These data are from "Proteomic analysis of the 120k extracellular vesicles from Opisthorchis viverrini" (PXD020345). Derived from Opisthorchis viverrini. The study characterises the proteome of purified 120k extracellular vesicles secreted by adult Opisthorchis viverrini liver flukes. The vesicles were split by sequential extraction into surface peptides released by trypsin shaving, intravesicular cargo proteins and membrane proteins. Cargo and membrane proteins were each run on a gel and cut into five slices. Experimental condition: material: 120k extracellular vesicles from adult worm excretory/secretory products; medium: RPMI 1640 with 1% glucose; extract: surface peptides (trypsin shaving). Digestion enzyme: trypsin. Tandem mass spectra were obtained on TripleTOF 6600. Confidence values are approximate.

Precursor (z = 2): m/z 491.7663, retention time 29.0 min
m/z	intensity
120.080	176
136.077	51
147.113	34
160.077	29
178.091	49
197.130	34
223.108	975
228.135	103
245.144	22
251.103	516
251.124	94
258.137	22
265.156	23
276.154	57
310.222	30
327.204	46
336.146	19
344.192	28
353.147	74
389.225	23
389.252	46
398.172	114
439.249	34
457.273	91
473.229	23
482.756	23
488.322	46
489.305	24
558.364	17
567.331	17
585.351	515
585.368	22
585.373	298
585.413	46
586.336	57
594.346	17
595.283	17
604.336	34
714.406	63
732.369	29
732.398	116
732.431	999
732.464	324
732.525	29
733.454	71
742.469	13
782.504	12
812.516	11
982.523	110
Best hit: SYFPVLEK
Assignment confidence: 70%
Labelled peaks:
m/z 120.080: imm F
m/z 136.077: imm Y
m/z 147.113: y1
m/z 197.130: int(PV)
m/z 223.108: a2
m/z 251.103: b2
m/z 276.154: y2
m/z 398.172: b3
m/z 439.249: y7-H2O^2
m/z 482.756: p-H2O^2
m/z 585.368: y5
m/z 732.431: y6
m/z 982.523: p